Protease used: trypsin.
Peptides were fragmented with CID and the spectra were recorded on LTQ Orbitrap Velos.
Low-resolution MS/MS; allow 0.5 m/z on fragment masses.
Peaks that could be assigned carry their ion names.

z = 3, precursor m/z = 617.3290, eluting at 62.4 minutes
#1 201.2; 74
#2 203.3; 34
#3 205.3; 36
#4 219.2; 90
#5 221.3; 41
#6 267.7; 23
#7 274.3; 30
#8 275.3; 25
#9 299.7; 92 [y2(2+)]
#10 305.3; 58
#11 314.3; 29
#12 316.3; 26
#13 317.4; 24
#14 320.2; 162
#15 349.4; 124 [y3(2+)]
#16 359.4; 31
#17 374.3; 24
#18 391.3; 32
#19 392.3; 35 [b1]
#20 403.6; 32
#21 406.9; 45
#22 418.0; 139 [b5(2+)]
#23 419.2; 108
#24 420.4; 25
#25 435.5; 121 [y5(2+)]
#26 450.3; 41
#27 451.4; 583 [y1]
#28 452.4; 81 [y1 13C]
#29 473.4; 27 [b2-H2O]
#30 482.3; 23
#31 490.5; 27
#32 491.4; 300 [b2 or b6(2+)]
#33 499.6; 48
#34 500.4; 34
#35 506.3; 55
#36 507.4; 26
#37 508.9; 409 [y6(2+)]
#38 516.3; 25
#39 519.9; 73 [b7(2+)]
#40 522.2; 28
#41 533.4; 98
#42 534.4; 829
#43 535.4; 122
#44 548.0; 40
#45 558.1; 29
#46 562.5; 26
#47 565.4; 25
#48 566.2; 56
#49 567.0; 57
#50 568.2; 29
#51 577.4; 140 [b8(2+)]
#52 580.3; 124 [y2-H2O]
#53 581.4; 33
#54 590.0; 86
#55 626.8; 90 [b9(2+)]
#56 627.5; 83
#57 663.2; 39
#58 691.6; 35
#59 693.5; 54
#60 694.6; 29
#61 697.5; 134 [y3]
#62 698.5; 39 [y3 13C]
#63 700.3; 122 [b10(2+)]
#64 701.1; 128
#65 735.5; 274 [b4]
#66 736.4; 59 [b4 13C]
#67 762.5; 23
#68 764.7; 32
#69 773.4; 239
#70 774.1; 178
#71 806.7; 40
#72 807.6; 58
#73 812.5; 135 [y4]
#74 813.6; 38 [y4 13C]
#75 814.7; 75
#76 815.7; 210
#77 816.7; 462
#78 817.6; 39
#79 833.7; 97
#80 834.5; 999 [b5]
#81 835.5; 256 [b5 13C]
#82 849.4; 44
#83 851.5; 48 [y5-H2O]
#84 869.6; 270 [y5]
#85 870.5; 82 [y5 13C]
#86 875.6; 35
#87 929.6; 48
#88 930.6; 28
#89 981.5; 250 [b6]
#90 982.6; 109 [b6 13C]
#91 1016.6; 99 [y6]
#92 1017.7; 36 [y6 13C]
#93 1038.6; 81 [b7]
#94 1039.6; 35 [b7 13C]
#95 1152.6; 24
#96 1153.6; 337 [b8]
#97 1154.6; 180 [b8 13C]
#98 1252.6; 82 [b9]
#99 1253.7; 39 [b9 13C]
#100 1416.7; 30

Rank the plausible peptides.
[iTRAQ8plex]-SVDEVFGDVM[Oxidation]K[iTRAQ8plex], very high

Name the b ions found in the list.
b1, b4, b5, b6, b7, b8, b9 and b10.

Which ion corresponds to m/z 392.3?
mz=392.3; ion=b1; description=the first residue (S), charge 1+

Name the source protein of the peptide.
UMP-CMP kinase (Cmpk1, Q4KM73, Rattus norvegicus), residues 180 to 190.